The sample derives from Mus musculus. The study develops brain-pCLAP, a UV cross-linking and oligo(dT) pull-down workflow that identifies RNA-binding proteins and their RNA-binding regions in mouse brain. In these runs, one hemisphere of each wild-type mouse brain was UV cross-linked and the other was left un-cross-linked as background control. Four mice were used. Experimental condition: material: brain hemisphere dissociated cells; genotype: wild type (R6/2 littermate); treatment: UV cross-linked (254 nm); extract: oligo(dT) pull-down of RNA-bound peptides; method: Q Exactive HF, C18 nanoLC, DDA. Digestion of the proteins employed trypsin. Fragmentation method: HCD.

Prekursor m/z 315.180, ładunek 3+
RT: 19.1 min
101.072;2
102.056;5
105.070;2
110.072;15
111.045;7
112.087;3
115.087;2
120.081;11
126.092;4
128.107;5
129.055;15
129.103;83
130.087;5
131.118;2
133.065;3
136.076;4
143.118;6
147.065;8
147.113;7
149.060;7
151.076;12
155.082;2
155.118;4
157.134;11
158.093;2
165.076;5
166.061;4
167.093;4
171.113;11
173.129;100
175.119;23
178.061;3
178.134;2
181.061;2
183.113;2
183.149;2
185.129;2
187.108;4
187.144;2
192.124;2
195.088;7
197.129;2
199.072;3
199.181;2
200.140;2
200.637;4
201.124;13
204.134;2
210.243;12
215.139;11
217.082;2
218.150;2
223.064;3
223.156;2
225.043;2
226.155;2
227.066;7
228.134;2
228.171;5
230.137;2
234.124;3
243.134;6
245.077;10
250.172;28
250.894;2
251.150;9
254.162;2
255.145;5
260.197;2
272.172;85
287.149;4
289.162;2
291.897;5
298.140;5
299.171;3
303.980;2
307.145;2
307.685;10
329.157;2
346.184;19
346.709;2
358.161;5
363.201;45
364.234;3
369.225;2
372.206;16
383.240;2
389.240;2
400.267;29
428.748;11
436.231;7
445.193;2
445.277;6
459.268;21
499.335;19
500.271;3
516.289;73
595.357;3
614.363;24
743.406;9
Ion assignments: imm. E (102.056); imm. R-NH3 (112.087); y(1)-NH3 (158.093); a(2) (173.129); y(1) (175.119); b(2)-H2O (183.113); y(3)-NH3++ (192.124); y(3)++ (200.637); b(2) (201.124); int. LE-CO (215.139); int. ED-CO (217.082); int. KP (226.155); int. ED-H2O (227.066); int. VK (228.171); int. LE (243.134); int. ED (245.077); y(4)++ (250.172); y(2)-H2O (254.162); y(2)-NH3 (255.145); y(2) (272.172); y(5)-NH3++ (299.171); y(5)++ (307.685); int. LED (358.161); y(6)-H2O++ (363.201); y(6)++ (372.206); y(3)-NH3 (383.240); y(3) (400.267); y(7)++ (428.748); b(4) (445.193); y(4) (499.335); y(5) (614.363); y(6) (743.406)
Likeliest peptide: SLEDVKPR, 0.99
Chemical formula: C40H70N12O14
Theoretical neutral mass: 942.5134 Da
Bonds covered: 7 of 7
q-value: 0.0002
Protein match: Protein PRRC2C (Prrc2c, Q3TLH4)
Location: 853-860
Species: Mus musculus
Residues whose order the peaks leave open: none